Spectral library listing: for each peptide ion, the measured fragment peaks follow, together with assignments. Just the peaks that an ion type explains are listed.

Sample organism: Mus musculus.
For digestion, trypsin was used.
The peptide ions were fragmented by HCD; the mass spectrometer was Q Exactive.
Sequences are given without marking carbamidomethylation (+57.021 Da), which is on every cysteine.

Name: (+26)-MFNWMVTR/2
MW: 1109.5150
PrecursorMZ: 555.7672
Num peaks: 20
104.053 8 immonium M
112.087 5 immonium R-NH3
120.081 13 immonium F
130.068 100 a1
158.063 12 b1
159.092 6 immonium W
175.119 14 y1
259.141 8 y2-NH3
276.167 8 y2
277.137 35 a2
305.131 20 b2
358.207 4 y3-NH3
375.234 11 y3
419.176 10 b3
432.170 7 internal NWM
506.276 18 y4
692.353 21 y5
789.364 7 y6-NH3
806.396 38 y6
953.465 8 y7
Certainty: 0.90

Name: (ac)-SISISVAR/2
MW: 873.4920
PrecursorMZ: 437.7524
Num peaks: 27
72.081 7 immonium V
86.097 57 immonium L/I
102.055 27 a1
112.087 2 immonium R-NH3
158.092 3 y1-NH3
173.128 11 internal IS-CO
175.118 17 y1
187.107 3 internal SV
201.122 6 internal IS
215.138 100 a2
225.122 7 b2-H2O
229.129 8 y2-NH3
243.133 10 b2
246.155 3 y2
270.144 4 internal SIS-H2O
288.154 4 internal SIS
312.154 7 b3-H2O
328.197 2 y3-NH3
330.164 3 b3
345.223 4 y3
415.229 2 y4-NH3
432.255 24 y4
545.339 15 y5
614.360 3 y6-H2O
615.346 2 y6-NH3
632.370 91 y6
745.454 2 y7
Certainty: 0.85